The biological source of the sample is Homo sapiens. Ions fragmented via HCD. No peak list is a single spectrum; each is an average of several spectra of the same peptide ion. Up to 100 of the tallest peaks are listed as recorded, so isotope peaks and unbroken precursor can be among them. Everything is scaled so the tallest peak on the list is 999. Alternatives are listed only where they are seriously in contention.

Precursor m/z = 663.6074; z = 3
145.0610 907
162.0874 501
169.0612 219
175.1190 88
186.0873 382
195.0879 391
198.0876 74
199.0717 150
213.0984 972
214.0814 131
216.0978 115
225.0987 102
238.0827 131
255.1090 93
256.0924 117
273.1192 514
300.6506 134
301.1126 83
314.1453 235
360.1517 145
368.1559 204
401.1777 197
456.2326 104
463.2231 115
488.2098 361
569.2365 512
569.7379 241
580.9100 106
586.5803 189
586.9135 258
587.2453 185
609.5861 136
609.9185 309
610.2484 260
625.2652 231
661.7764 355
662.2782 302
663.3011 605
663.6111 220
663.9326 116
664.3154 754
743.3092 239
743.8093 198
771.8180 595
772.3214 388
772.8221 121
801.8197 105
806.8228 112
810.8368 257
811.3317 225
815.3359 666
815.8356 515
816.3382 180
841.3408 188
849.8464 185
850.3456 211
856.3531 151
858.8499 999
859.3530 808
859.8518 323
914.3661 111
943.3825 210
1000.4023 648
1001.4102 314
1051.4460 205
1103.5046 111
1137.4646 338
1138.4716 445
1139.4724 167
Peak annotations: 858.8499: y18++ | 213.0984: y2+ | 145.0610: b2+ | 859.3530: y18++ isotope | 815.3359: y17++ | 1000.4023: y11+ | 771.8180: y16++ | 815.8356: y17++ isotope | 273.1192: b3+ | 569.2365: y12++ | 1138.4716: y12+ isotope | 195.0879: y2-H2O+ | 772.3214: y16++ isotope | 186.0873: internal-GQ | 488.2098: y5+ | 661.7764: y14++ | 1137.4646: y12+ | 859.8518: y18++ 2nd isotope | 1001.4102: y11+ isotope | 662.2782: y14++ isotope | 569.7379: y12++ isotope | 743.3092: y15++ | 314.1453: y3+ | 625.2652: y6+ | 663.6111: prec+++ | 850.3456: y18-NH3++ | 943.3825: y10+ | 743.8093: y15++ isotope | 401.1777: y4+ | 849.8464: y18-H2O++ | 816.3382: y17++ 2nd isotope | 1139.4724: y12+ 2nd isotope | 856.3531: y9+ | 360.1517: b4+ | 772.8221: y16++ 2nd isotope | 256.0924: b3-NH3+ | 216.0978: internal-QS | 806.8228: y17-NH3++ | 914.3661: y19-NH3++ | 225.0987: internal-HS | 255.1090: b3-H2O+ | 198.0876: internal-QS-H2O
Suggested sequence: SGQSSGYGQHGSSSGHSSTHG (confident, 99%)
Elemental formula: C77H113N29O34 | Explained intensity: 71% | Cleavages seen: 15 of 20 | Source protein: Hornerin (HRNR, Q86YZ3) | Protein's organism: Homo sapiens